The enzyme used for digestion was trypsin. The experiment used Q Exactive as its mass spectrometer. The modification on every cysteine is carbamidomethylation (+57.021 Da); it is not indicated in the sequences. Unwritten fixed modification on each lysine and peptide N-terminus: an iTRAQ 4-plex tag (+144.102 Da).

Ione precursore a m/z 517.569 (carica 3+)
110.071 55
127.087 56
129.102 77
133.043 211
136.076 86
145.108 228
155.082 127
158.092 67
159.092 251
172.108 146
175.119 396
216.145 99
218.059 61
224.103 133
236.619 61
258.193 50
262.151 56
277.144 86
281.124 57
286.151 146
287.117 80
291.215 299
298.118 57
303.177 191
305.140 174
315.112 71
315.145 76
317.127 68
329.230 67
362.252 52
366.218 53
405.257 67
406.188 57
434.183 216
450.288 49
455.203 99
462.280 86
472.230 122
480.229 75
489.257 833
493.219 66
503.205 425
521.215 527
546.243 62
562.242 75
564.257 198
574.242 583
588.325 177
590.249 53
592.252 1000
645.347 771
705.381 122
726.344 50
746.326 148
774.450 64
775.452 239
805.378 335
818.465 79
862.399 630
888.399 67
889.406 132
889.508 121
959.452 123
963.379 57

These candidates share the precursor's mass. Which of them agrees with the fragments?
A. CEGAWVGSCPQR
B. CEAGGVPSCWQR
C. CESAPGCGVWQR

C. Match counts for b and y ions: 5 for A, 6 for B and 15 for C.

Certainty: confident
Fragment annotation: y1 = 175.119; y2 = 303.177; y3 = 489.257; y4 = 588.325; y5 = 645.347; y6 = 805.378; y7 = 862.399; y8 = 959.452; y8^2 = 480.229; b1 = 305.140; b2 = 434.183; b3 = 521.215; b4 = 592.252; b6 = 746.326; b8 = 963.379; y1-17 = 158.092; y2-17 = 286.151; y3-17 = 472.230; y3-17^2 = 236.619; b3-18 = 503.205; b4-18 = 574.242; a1 = 277.144; a2 = 406.188; a3 = 493.219; a4 = 564.257; int. PG-28 = 127.087; int. PG = 155.082; int. GC = 218.059; int. PGC = 315.112; int. WQ = 315.145; int. CGV = 317.127; C(cam) immonium = 133.043; W immonium = 159.092; cleaved tag = 145.108